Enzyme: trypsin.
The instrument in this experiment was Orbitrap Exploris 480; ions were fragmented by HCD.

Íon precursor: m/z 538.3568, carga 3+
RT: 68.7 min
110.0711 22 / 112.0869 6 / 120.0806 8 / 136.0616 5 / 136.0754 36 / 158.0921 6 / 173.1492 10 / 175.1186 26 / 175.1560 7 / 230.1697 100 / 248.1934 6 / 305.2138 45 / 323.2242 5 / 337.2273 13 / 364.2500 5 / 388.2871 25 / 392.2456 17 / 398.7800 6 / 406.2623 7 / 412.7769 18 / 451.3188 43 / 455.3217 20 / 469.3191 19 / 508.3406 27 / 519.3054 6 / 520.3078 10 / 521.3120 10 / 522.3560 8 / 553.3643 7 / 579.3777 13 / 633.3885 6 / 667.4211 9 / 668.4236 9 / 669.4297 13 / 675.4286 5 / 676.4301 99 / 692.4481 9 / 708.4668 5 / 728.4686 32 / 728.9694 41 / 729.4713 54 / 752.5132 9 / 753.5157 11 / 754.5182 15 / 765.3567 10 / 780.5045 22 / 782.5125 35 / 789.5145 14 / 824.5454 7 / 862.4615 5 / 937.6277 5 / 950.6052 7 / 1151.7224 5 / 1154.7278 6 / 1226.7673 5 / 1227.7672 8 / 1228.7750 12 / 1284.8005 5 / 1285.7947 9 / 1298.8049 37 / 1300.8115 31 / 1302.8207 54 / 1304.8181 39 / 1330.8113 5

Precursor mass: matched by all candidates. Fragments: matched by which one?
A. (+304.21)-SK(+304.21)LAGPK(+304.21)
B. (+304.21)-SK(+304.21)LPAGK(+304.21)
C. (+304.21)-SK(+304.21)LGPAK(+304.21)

B

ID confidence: near certain, 99%
Peak identities:
m/z 451.3188: y1
m/z 508.3406: y2
m/z 579.3777: y3
m/z 676.4301: y4
m/z 789.5145: y5
m/z 392.2456: b1
m/z 824.5454: b2
m/z 412.7769: b2 2+
m/z 937.6277: b3
m/z 469.3191: b3 2+
m/z 553.3643: b5 2+
m/z 364.2500: a1
m/z 305.2138: whole tag